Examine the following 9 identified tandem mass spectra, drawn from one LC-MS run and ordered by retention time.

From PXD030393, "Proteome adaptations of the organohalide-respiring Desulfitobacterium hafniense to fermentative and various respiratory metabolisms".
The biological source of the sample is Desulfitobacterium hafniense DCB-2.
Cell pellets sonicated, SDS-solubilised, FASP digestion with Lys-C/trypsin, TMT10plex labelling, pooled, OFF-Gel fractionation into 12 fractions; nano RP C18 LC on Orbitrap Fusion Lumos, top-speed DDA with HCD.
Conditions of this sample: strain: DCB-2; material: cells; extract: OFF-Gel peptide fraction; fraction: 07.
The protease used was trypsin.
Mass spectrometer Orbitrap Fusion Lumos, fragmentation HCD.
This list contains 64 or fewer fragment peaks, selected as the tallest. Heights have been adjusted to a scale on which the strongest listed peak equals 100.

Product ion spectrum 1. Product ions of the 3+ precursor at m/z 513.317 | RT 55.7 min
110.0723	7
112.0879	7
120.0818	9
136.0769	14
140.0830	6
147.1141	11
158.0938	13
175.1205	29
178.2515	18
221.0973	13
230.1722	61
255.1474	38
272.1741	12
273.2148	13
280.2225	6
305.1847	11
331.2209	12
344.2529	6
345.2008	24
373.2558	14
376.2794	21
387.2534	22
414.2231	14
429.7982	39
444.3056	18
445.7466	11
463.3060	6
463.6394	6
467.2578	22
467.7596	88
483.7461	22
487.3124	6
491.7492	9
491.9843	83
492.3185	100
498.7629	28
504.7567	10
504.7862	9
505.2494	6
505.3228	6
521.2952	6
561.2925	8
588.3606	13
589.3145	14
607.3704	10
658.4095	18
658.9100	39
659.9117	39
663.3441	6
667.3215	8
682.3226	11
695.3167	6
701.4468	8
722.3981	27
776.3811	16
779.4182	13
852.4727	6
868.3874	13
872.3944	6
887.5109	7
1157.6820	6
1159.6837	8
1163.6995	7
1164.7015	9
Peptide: (tmt)-K(tmt)GEIM(ox)EK(tmt) (fairly confident)
Molecular formula: C59[13C]12H123N12[15N]3O19S | Explained intensity: 12% | Observed mass: 1536.929 Da | Order taken from the database: K1-E3, I4-M5
Peak identities: whole tag 230.1722, y1 376.2794, b3 2+ 387.2534, y6-H2O 2+ 467.2578, y2-H2O 487.3124, y2 505.3228

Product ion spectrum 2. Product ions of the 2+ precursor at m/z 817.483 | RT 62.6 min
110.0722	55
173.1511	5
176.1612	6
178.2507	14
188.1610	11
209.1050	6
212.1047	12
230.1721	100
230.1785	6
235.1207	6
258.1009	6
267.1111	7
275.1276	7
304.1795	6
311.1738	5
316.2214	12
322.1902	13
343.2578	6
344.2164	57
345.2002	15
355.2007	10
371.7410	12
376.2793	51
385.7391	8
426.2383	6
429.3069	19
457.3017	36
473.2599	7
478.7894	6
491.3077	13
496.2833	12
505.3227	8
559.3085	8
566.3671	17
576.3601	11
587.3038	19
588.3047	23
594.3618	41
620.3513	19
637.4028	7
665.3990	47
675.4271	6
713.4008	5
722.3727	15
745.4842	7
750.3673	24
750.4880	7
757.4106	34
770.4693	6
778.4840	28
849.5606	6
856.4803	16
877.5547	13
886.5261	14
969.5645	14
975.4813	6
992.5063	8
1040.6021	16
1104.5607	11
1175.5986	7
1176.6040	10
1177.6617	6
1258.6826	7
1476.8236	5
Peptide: (tmt)-NLHALVHEDK(tmt) (confident)
Molecular formula: C67[13C]8H122N18[15N]2O20 | Explained intensity: 64% | Observed mass: 1632.951 Da | Order taken from the database: none
Peak identities: imm(H) 110.0722, HA internal 209.1050, whole tag 230.1721, HE internal 267.1111, a1 316.2214, LHA internal 322.1902, b1 344.2164, y1 376.2793, a2 429.3069, b2 457.3017, y2 491.3077, a3 566.3671, b3 594.3618, y3 620.3513, a4 637.4028, b4 665.3990, a5 750.4880, y4 757.4106, b5 778.4840, a6 849.5606, y5 856.4803, b6 877.5547, y6 969.5645, y7 1040.6021, y8 1177.6617, b9 1258.6826

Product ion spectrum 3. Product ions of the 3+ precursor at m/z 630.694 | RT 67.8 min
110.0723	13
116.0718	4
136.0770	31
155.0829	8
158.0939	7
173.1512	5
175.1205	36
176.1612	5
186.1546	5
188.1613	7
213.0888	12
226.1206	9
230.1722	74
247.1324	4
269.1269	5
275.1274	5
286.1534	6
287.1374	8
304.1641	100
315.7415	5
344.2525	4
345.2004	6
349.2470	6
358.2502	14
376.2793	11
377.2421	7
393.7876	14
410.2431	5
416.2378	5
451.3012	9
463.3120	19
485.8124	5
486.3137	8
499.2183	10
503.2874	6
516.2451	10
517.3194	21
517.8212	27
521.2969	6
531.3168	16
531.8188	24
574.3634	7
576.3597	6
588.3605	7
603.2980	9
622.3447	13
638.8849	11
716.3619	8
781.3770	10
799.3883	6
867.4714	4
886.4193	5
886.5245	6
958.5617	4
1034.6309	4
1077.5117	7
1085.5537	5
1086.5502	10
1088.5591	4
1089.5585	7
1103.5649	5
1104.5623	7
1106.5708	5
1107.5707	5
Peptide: (tmt)-K(tmt)AGVSC(cam)ITVPDER (confident)
Molecular formula: C75[13C]8H142N20[15N]2O25S | Explained intensity: 41% | Observed mass: 1889.060 Da | Order taken from the database: K1-G3, V4-S5, T8-V9, P10-D11
Peak identities: y1-NH3 158.0939, y1 175.1205, whole tag 230.1722, y2-H2O 286.1534, y2-NH3 287.1374, y2 304.1641, b3-H2O 2+ 349.2470, b3 2+ 358.2502, b5 2+ 451.3012, y4-NH3 499.2183, y4 516.2451, b6 2+ 531.3168, y6 716.3619

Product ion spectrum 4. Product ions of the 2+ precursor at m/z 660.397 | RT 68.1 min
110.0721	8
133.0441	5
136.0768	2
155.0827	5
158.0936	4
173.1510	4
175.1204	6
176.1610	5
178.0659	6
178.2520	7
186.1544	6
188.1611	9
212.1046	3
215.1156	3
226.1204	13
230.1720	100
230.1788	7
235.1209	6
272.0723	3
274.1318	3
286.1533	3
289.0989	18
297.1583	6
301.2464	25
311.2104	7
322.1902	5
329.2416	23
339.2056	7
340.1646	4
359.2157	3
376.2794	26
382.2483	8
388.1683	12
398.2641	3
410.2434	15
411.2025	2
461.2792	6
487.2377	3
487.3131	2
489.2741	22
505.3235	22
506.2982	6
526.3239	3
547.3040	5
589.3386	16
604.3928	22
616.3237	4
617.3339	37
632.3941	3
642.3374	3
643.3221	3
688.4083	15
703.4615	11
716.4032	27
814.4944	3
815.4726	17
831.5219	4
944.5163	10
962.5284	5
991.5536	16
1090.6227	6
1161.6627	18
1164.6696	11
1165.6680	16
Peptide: (tmt)-VC(cam)QVVEK(tmt) (confident)
Molecular formula: C52[13C]8H104N12[15N]2O16S | Explained intensity: 64% | Observed mass: 1318.779 Da | Order taken from the database: none
Peak identities: imm(C(cam)) 133.0441, whole tag 230.1720, C(cam)Q internal 289.0989, a1 301.2464, b1 329.2416, y1 376.2794, C(cam)QV internal 388.1683, a2 461.2792, C(cam)QVV internal 487.2377, y2-H2O 487.3131, b2 489.2741, y2 505.3235, a3 589.3386, y3 604.3928, b3 617.3339, a4 688.4083, y4 703.4615, b4 716.4032, y5-NH3 814.4944, b5 815.4726, y5 831.5219, b6 944.5163, y6 991.5536

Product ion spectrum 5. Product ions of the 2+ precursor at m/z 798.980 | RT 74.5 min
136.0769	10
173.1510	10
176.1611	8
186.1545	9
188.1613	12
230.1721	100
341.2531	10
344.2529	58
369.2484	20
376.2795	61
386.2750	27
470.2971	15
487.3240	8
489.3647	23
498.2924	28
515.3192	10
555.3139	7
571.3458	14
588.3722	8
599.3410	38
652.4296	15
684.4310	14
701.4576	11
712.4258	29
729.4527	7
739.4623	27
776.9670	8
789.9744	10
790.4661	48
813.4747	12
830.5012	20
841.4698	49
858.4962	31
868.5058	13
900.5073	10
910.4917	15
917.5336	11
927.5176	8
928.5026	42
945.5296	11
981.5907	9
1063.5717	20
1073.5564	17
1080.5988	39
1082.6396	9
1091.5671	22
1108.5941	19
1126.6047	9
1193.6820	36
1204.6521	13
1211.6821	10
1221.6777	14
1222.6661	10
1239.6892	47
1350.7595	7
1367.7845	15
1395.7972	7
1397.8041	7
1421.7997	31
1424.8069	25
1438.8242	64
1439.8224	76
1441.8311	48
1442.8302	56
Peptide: (tmt)-RETLESYIK(tmt) (confident)
Molecular formula: C66[13C]8H123N15[15N]2O21 | Explained intensity: 55% | Observed mass: 1595.945 Da | Order taken from the database: none
Peak identities: imm(Y) 136.0769, whole tag 230.1721, y1 376.2795, b1 386.2750, a2 487.3240, y2 489.3647, b2-NH3 498.2924, b2 515.3192, a3 588.3722, b3-NH3 599.3410, y3 652.4296, a4 701.4576, b4-NH3 712.4258, b4 729.4527, y4 739.4623, parent-H2O 2+ 789.9744, parent-NH3 2+ 790.4661, a5 830.5012, b5-NH3 841.4698, b5 858.4962, y5 868.5058, a6 917.5336, b6-H2O 927.5176, b6-NH3 928.5026, b6 945.5296, y6 981.5907, a7 1080.5988, y7 1082.6396, b7-NH3 1091.5671, b7 1108.5941, y8-H2O 1193.6820, b8-NH3 1204.6521, y8 1211.6821, b8 1221.6777

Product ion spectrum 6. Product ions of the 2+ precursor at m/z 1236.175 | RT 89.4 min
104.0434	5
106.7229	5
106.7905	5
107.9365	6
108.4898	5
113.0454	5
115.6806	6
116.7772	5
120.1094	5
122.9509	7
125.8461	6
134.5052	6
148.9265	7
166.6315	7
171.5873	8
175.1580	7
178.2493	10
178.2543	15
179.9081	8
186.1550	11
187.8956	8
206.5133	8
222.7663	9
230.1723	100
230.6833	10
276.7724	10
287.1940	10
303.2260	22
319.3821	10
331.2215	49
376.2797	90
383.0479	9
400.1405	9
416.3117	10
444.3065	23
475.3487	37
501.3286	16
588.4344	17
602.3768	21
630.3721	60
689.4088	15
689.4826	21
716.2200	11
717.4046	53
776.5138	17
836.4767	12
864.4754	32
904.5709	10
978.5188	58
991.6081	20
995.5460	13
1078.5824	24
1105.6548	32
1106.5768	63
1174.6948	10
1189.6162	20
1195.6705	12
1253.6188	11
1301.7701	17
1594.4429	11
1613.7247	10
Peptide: (tmt)-TLGESFNQM(ox)INSQSTIVK(tmt) (confident)
Molecular formula: C101[13C]8H181N25[15N]2O35S | Explained intensity: 75% | Observed mass: 2470.335 Da | Order taken from the database: none
Peak identities: whole tag 230.1723, a1 303.2260, b1 331.2215, y1 376.2797, a2 416.3117, b2 444.3065, y2 475.3487, b3 501.3286, y3 588.4344, a4 602.3768, b4 630.3721, a5 689.4088, y4 689.4826, b5 717.4046, y5 776.5138, a6 836.4767, b6 864.4754, y6 904.5709, b7 978.5188, y7 991.6081, a8 1078.5824, y8 1105.6548, b8 1106.5768, b9-CH4SO 1189.6162, b9 1253.6188, y10-CH4SO 1301.7701

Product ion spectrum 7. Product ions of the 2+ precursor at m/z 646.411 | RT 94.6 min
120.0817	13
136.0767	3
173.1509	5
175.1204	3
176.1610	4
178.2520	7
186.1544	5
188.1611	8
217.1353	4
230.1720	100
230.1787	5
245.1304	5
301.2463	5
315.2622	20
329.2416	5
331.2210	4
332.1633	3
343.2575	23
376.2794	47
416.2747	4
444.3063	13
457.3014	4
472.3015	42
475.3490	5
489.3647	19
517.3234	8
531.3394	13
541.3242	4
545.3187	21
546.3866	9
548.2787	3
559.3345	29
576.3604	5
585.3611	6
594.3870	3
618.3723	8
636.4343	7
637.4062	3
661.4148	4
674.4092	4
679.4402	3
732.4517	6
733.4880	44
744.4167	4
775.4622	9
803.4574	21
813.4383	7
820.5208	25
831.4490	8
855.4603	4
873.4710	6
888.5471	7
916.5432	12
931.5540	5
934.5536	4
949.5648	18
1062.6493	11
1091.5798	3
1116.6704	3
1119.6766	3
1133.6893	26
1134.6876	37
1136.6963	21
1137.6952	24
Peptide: (tmt)-LESPFLK(tmt) (confident)
Molecular formula: C56[13C]8H104N10[15N]2O15 | Explained intensity: 61% | Observed mass: 1290.807 Da | Order taken from the database: none
Peak identities: imm(F) 120.0817, PF-CO internal 217.1353, whole tag 230.1720, PF internal 245.1304, a1 315.2622, SPF internal 332.1633, b1 343.2575, y1 376.2794, a2 444.3063, b2 472.3015, y2 489.3647, a3 531.3394, b3-H2O 541.3242, b3 559.3345, y3 636.4343, parent-H2O 2+ 637.4062, y4 733.4880, a5 775.4622, b5 803.4574, y5 820.5208, a6 888.5471, b6 916.5432, y6-H2O 931.5540, y6 949.5648

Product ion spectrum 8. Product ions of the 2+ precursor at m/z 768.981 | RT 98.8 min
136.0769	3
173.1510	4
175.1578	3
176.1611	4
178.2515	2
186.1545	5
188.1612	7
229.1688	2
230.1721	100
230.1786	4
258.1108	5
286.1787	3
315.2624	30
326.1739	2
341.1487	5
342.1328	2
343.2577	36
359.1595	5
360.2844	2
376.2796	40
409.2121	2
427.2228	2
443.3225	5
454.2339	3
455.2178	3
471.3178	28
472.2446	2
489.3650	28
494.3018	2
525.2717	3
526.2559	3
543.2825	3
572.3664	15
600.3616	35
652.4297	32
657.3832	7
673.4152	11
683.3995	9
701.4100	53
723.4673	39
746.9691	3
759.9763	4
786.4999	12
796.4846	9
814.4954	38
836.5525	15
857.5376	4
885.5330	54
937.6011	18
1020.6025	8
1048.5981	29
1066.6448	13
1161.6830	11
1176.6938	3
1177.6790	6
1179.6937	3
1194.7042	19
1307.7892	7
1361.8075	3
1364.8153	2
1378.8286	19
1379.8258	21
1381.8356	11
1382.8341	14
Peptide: (tmt)-IQETIAYLK(tmt) (confident)
Molecular formula: C66[13C]8H123N13[15N]2O19 | Explained intensity: 83% | Observed mass: 1535.947 Da | Order taken from the database: none
Peak identities: imm(Y) 136.0769, whole tag 230.1721, QE internal 258.1108, TIA internal 286.1787, a1 315.2624, QET-H2O internal 341.1487, b1 343.2577, QET internal 359.1595, y1 376.2796, a2 443.3225, b2 471.3178, QETI internal 472.2446, y2 489.3650, a3 572.3664, b3 600.3616, y3 652.4297, a4 673.4152, b4-H2O 683.3995, b4 701.4100, y4 723.4673, parent-H2O 2+ 759.9763, a5 786.4999, b5-H2O 796.4846, b5 814.4954, y5 836.5525, a6 857.5376, b6 885.5330, y6 937.6011, a7 1020.6025, b7 1048.5981, y7 1066.6448, b8 1161.6830, y8-H2O 1176.6938, y8-NH3 1177.6790, y8 1194.7042

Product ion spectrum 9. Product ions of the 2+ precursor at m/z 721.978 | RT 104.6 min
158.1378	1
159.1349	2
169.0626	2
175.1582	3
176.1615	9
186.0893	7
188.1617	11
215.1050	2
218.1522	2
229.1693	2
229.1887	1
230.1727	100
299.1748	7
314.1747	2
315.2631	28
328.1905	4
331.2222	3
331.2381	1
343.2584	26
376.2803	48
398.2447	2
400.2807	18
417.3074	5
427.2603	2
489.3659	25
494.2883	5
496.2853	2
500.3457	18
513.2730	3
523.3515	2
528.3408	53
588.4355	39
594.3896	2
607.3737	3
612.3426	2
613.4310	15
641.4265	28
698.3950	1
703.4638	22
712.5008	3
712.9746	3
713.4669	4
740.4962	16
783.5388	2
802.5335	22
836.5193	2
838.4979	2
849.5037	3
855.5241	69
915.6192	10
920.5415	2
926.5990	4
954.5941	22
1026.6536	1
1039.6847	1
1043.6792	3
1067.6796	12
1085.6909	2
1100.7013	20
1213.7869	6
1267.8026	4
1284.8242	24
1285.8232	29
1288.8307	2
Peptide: (tmt)-IGQIVDVIK(tmt) (confident)
Molecular formula: C61[13C]8H121N13[15N]2O17 | Explained intensity: 82% | Observed mass: 1441.941 Da | Order taken from the database: none
Peak identities: GQ internal 186.0893, VD internal 215.1050, whole tag 230.1727, GQI internal 299.1748, VDV internal 314.1747, a1 315.2631, IVD internal 328.1905, b1 343.2584, y1 376.2803, GQIV internal 398.2447, b2 400.2807, IVDV internal 427.2603, y2 489.3659, a3 500.3457, b3 528.3408, y3 588.4355, a4 613.4310, b4 641.4265, y4 703.4638, a5 712.5008, parent-H2O 2+ 712.9746, parent-NH3 2+ 713.4669, b5 740.4962, y5 802.5335, b6-NH3 838.4979, b6 855.5241, y6 915.6192, a7 926.5990, b7 954.5941, y7-NH3 1026.6536, a8 1039.6847, y7 1043.6792, b8 1067.6796, y8 1100.7013